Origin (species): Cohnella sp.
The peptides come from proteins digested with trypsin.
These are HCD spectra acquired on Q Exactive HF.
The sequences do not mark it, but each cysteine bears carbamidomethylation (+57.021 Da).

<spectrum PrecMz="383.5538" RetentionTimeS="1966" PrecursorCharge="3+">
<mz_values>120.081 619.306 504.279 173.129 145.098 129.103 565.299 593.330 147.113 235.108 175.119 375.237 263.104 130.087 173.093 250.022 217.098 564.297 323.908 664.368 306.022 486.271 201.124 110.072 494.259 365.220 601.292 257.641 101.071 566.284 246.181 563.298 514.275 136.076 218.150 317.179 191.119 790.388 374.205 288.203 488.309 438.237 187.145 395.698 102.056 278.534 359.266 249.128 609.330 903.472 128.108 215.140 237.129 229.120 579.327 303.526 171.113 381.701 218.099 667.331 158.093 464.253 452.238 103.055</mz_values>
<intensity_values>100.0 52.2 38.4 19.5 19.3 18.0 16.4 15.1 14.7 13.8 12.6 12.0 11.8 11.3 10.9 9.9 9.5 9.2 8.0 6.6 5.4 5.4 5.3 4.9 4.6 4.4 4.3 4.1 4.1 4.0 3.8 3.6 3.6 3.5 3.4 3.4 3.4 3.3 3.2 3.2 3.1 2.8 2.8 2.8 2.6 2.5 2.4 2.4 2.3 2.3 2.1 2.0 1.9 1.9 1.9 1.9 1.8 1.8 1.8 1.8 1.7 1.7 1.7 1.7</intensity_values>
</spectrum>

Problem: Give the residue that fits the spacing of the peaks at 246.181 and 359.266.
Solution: Subtraction gives 113.085, which matches the residue mass of leucine or isoleucine (L/I) (113.084).

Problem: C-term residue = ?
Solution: Residue: lysine (K).

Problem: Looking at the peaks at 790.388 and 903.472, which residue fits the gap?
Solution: Observed 113.084, residue mass 113.084, matched to leucine or isoleucine (L/I).

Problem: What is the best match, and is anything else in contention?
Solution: RKNDFELVK
Confidence in the match: secure
Other possibilities: none found

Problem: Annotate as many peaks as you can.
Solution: 102.056 imm E; 120.081 imm F; 129.103 y1-H2O; 130.087 y1-NH3; 147.113 y1; 246.181 y2; 249.128 b4-NH3++; 257.641 b4++; 359.266 y3; 395.698 b6++; 452.238 b7++; 488.309 y4; 514.275 b4; 790.388 b6; 903.472 b7

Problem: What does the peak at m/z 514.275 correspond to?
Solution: Peak at m/z 514.275, assigned b4: the first 4 residues (RKND), charge 1+.